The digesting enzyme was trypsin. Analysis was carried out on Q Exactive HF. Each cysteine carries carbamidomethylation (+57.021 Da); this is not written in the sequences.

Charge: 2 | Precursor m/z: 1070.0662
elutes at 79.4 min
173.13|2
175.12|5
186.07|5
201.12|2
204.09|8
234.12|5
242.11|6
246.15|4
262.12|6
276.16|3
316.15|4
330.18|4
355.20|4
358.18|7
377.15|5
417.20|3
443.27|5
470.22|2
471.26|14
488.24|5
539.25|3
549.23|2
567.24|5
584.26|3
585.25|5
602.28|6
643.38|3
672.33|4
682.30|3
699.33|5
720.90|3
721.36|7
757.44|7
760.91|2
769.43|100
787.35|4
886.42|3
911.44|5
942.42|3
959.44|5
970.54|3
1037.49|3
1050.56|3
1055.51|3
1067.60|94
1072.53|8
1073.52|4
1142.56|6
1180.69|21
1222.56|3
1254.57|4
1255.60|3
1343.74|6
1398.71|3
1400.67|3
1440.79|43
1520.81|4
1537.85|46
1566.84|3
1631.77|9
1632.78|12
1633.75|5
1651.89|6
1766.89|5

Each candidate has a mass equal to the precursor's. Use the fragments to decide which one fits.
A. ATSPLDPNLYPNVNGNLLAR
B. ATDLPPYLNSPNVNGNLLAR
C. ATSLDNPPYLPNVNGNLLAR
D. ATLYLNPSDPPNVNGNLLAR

Which one? C, ATSLDNPPYLPNVNGNLLAR.

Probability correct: 99%
Marked peaks: internal SL-CO 173.13, y1 175.12, internal SL 201.12, b3-H2O 242.11, y2 246.15, internal SLD 316.15, b4-H2O 355.20, internal PPY 358.18, internal TSLD 417.20, b5-H2O 470.22, internal PPYL 471.26, b5 488.24, b6-H2O 584.26, b6-NH3 585.25, b6 602.28, y6 643.38, b7-NH3 682.30, b7 699.33, y13++ 720.90, y7 757.44, y14-NH3++ 760.91, y14++ 769.43, b9-NH3 942.42, b9 959.44, y9 970.54, y10-NH3 1050.56, b10-NH3 1055.51, y10 1067.60, b10 1072.53, y11 1180.69, y12 1343.74, y13 1440.79, y14-NH3 1520.81, y14 1537.85, y15 1651.89, y16 1766.89